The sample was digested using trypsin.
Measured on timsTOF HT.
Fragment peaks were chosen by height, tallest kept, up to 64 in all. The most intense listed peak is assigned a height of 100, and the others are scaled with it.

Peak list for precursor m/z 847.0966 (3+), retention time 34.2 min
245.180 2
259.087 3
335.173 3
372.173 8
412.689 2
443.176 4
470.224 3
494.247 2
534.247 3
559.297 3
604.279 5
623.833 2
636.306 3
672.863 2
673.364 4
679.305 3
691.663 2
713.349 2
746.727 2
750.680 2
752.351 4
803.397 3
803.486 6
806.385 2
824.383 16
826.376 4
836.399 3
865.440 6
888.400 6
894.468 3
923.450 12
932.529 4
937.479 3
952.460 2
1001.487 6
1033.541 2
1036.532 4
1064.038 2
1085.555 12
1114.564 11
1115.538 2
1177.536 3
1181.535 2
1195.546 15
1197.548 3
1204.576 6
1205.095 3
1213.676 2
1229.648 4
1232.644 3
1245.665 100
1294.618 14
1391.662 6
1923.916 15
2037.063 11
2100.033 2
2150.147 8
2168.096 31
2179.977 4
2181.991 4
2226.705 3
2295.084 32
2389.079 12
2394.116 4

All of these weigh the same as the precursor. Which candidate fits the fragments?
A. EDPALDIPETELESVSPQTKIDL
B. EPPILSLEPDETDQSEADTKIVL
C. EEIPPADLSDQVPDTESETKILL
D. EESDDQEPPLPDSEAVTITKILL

The answer is C.

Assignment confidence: 0.99
Annotation: 372.17 (b3), 443.18 (PDTE internal), 672.86 (y12 2+), 752.35 (b7), 803.49 (y7), 865.44 (b8), 894.47 (y16 2+), 932.53 (y8), 952.46 (b9), 1177.54 (b11-H2O), 1195.55 (b11), 1204.58 (b22 2+), 1245.67 (y11), 1294.62 (b12), 1391.66 (b13), 2168.10 (y20), 2181.99 (b20), 2295.08 (b21)